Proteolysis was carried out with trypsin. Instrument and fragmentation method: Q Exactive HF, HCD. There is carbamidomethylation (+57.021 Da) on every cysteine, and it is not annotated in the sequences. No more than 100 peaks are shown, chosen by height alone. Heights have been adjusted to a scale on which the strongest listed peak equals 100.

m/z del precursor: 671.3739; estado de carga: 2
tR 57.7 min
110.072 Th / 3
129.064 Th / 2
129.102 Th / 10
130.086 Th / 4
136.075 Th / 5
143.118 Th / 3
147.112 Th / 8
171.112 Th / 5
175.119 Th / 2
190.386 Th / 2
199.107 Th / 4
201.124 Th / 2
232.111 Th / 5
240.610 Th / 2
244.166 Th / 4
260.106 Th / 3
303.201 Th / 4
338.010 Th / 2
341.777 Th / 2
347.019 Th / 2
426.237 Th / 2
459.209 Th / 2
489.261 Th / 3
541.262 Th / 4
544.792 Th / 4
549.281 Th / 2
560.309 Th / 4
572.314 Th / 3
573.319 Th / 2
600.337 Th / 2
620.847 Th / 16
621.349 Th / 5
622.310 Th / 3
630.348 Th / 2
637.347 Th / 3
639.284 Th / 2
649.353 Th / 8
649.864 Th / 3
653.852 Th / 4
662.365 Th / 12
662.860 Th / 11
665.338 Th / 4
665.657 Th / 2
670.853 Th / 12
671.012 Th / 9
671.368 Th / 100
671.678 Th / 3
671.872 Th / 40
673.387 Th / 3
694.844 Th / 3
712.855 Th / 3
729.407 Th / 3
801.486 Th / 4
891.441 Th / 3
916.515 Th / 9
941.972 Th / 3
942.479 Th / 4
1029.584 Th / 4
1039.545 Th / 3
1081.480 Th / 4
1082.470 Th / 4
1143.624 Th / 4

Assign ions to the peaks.
147.112 y1+, 303.201 y3+, 489.261 y5+, 560.309 y6+, 673.387 y7+, 801.486 y8+, 916.515 y9+, 1029.584 y10+, 1143.624 y11+, 572.314 y11++, 620.847 y12++, 199.107 b2+, 426.237 b4+, 541.262 b5+, 1039.545 b10+, 129.102 y1-H2O+, 130.086 y1-NH3+, 171.112 a2+, 662.365 precursor-H2O++, 671.368 precursor++, 129.064 internal AG, 621.349 y12++ isotope, 671.872 precursor++ isotope

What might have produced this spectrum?
TPNLDKLAGEGVK
Certainty: very strong, 99%
Runners-up: none in contention

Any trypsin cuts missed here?
1 missed: after K6.